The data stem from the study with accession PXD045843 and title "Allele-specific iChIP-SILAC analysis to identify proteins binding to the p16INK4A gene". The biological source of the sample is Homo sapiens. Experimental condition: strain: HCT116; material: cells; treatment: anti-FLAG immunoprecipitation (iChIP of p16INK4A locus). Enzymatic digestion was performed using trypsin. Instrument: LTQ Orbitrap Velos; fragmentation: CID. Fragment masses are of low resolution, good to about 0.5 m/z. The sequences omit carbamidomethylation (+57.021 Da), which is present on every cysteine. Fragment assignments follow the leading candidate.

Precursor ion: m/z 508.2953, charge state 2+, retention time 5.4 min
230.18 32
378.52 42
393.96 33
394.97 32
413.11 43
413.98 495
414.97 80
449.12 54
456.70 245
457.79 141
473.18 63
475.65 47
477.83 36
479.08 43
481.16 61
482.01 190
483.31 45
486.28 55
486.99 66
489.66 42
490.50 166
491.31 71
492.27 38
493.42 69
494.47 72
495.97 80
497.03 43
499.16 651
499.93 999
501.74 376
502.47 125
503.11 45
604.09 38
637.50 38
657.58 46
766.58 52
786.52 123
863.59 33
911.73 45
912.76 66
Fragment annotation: y5+ = 657.58 | y6+ = 786.52 | y6++ = 393.96 | b2+ = 230.18 | b4+ = 493.42 | b7+ = 863.59 | p-H2O++ = 499.16
Best hit: TQEK[+6.0201]EQIK[+6.0201] (prob. 0.99)
Elemental formula: C30[13C]12H74N12O16; Monoisotopic mass: 1014.5748 Da; Error: +1.2 ppm; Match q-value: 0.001; Organism: Homo sapiens